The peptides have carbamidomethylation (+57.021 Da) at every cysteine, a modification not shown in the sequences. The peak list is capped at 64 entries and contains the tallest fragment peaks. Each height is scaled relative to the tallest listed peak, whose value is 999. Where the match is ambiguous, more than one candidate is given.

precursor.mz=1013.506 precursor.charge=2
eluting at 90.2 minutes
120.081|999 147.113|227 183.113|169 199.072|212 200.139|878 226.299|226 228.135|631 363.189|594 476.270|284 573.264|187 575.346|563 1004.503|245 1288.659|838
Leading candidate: QVFSEFGELDEAVVITDK 90%
Elemental formula: C91H140N20O32 | Share of listed intensity explained: 90% | Bonds covered: 6 of 17 | From protein: RRM domain-containing protein (A0A3Q7EXW0) | Protein positions: 99-116 | Precursor neutral mass: 2024.997 Da | Order not shown by the fragments: Q1-V2, F3-F6, G7-V13, T16-D17
Peaks accounted for: 120.081 (Imm-F), 147.113 (y1), 200.139 (a2), 228.135 (b2), 363.189 (y3), 476.270 (y4), 573.264 (b5-H2O), 575.346 (y5), 1004.503 (precursor-H2O++), 1288.659 (y12)

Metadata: organism=Solanum lycopersicum. Peptides were produced with trypsin as the protease. The data come from Q Exactive.